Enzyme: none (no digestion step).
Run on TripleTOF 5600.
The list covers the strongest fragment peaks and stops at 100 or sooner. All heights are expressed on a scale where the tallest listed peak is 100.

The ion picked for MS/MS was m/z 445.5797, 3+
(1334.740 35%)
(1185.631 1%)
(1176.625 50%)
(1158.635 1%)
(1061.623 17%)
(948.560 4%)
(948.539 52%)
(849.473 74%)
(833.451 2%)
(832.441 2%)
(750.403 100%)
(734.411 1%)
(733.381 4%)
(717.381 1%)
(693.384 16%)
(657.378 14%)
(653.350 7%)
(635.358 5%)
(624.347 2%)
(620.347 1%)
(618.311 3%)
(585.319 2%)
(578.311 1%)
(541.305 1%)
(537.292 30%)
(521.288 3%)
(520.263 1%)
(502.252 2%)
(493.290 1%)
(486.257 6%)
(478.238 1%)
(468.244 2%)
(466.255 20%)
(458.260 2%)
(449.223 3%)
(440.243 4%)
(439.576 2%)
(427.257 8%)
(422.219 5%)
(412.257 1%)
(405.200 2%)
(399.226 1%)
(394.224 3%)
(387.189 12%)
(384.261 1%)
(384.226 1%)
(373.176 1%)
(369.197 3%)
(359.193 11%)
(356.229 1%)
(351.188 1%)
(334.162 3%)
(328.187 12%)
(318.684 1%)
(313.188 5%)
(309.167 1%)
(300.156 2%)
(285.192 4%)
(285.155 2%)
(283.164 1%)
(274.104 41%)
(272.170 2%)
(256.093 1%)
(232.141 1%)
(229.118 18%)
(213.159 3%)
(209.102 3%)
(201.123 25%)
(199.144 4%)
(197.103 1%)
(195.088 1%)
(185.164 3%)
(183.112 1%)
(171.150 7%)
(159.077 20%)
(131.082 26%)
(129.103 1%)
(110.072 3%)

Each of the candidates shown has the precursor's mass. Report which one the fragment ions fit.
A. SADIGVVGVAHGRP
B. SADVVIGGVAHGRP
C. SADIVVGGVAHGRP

C: SADIVVGGVAHGRP. Matched b and y ions by option: 12 for A, 13 for B and 15 for C.

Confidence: 99%
Matched peaks:
- immonium H, 110.072
- a2, 131.082
- b2, 159.077
- int(VV-CO), 171.150
- int(IV-CO), 185.164
- int(HG), 195.088
- int(VV), 199.144
- int(DI-CO), 201.123
- int(AH), 209.102
- int(IV), 213.159
- int(DI), 229.118
- b3-H2O, 256.093
- y2, 272.170
- b3, 274.104
- int(GGVA), 285.155
- int(ADI), 300.156
- int(VVGG), 313.188
- y6++, 318.684
- int(DIV), 328.187
- int(HGR), 351.188
- a4, 359.193
- b4, 387.189
- int(ADIV), 399.226
- int(DIVV), 427.257
- p-H2O+++, 439.576
- y4-NH3, 449.223
- a5, 458.260
- y4, 466.255
- b5-H2O, 468.244
- b5, 486.257
- y5-NH3, 520.263
- y5, 537.292
- b6, 585.319
- y13++, 624.347
- y7, 693.384
- y8-NH3, 733.381
- y8, 750.403
- y9-NH3, 832.441
- y9-NH3 M+1, 833.451
- y9, 849.473
- y10, 948.539
- y11, 1061.623
- y12-H2O, 1158.635